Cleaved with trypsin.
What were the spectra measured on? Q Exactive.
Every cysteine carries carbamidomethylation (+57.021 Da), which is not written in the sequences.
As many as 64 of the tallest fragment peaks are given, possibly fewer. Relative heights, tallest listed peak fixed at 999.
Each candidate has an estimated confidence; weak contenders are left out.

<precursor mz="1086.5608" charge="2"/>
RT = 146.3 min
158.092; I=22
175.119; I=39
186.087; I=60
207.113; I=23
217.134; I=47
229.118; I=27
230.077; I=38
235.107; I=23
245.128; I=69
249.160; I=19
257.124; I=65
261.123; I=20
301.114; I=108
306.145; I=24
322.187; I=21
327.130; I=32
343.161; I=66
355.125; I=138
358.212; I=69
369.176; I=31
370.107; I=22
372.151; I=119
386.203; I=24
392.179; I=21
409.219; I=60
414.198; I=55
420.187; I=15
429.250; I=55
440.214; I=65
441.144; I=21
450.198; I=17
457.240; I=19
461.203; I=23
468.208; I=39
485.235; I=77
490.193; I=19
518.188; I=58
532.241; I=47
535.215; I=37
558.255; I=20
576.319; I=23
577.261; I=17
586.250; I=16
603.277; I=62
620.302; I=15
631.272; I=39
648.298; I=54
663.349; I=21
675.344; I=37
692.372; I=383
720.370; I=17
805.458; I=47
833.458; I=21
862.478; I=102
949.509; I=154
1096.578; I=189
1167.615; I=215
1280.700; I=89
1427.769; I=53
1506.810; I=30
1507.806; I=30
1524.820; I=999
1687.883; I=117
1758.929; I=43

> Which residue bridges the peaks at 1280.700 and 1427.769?
Subtraction gives 147.069, which matches the residue mass of phenylalanine (F) (147.068).

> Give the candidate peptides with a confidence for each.
LDNAAYPFLAFSGIPSVSFR
Probability correct: 0.99
Runners-up: none

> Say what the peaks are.
y1-NH3 (158.092) | y1 (175.119) | NA internal (186.087) | AY-CO internal (207.113) | PF-CO internal (217.134) | b2 (229.118) | DN internal (230.077) | AY internal (235.107) | PF internal (245.128) | NAA internal (257.124) | YP internal (261.123) | DNA internal (301.114) | AAY internal (306.145) | y2 (322.187) | b3 (343.161) | PFL internal (358.212) | DNAA internal (372.151) | a4 (386.203) | y3 (409.219) | b4 (414.198) | NAAY internal (420.187) | PFLA internal (429.250) | a5 (457.240) | b5-NH3 (468.208) | b5 (485.235) | PFLAF internal (576.319) | a6 (620.302) | b6-NH3 (631.272) | b6 (648.298) | PFLAFS internal (663.349) | y6-NH3 (675.344) | y6 (692.372) | y7 (805.458) | y8 (862.478) | y9 (949.509) | y10 (1096.578) | y11 (1167.615) | y12 (1280.700) | y13 (1427.769) | y14-H2O (1506.810) | y14-NH3 (1507.806) | y14 (1524.820) | y15 (1687.883) | y16 (1758.929)

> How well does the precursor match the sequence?
Theoretical m/z = 1086.5598, thus error = +0.9 ppm.

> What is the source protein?
Transferrin receptor protein 1 (A0A8P4KNC3), residues 540 to 559 (not unique: other genes encoding it, 5).